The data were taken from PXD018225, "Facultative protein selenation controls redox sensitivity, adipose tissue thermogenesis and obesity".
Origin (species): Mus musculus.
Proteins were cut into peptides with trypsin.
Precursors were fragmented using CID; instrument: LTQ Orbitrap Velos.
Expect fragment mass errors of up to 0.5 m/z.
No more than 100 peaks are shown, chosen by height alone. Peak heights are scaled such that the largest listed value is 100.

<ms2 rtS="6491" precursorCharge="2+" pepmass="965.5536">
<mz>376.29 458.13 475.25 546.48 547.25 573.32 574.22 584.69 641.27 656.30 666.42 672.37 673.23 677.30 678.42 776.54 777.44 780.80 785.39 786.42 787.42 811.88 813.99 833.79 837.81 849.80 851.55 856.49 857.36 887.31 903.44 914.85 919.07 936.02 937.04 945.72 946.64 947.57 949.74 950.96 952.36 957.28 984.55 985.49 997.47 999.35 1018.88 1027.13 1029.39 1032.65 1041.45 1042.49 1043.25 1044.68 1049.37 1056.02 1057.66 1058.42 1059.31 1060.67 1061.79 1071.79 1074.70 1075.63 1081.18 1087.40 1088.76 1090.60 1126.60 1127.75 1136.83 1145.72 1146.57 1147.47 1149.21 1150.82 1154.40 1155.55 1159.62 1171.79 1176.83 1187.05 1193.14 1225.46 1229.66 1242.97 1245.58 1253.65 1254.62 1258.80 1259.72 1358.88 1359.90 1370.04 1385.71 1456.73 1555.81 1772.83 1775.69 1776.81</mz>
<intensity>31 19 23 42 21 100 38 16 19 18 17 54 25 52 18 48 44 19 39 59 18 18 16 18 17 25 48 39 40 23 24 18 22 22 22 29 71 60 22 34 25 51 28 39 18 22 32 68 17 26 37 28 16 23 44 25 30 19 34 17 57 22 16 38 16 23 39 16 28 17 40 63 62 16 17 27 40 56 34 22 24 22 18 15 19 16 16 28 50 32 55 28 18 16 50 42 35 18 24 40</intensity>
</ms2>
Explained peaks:
y1	376.29
b1	458.13
y2	475.25
y3	546.48
b2	573.32
b2 iso1	574.22
b3	672.37
b3 iso1	673.23
y5	776.54
b4	785.39
b5	856.49
y7	946.64
b6	984.55
b7	1041.45
b7 iso1	1042.49
y8	1074.70
y9	1145.72
b9	1253.65
y10	1258.80
Sequence: (tmt)-C(nem)DVIAQGIVMAVK(tmt), 99%
Monoisotopic mass: 1929.0833 Da
Error: +4.8 ppm
Matched intensity: 25%
Backbone bonds with an ion: 12 of 12
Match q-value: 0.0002
Source protein: Succinate--CoA ligase [ADP-forming] subunit beta, mitochondrial (Sucla2, Q9Z2I9)
Position in protein: 384-396
Taxon: Mus musculus
Precursor neutral mass: 1929.093 Da